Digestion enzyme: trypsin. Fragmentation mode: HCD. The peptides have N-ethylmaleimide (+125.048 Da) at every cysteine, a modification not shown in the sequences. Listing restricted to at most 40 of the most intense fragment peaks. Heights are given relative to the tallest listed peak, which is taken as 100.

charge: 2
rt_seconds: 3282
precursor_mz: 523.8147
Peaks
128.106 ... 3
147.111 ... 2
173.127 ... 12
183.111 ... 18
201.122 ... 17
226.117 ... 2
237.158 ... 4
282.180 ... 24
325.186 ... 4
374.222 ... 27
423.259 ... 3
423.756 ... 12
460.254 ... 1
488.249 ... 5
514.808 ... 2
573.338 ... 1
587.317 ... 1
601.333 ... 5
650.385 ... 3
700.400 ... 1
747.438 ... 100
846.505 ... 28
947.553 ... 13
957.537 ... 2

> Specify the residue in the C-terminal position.
Lysine, i.e. K.

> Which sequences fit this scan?
VTVPQVYIK, 99%

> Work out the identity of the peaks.
y6 (747.44), y7 (846.51), y6 2+ (374.22), b3-H2O (282.18), b2-H2O (183.11), b2 (201.12), y8 (947.55), a2 (173.13), y7 2+ (423.76), int. PQVYI (601.33), int. PQVY (488.25), int. VPQ (325.19), y3 (423.26), y5 (650.39), int. PQ (226.12), prec-H2O 2+ (514.81), y1 (147.11)

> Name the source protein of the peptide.
Glutaredoxin (FGENESH: predicted gene_9.248, A0A0K3CPC6, Rhodotorula toruloides), residues 117 to 125; it is shared, with other genes numbering 1.

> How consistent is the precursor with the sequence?
Using the theoretical m/z of 523.8159, one obtains an error of -2.2 ppm.

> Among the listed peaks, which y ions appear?
y1, y3, y5, y6, y7 and y8.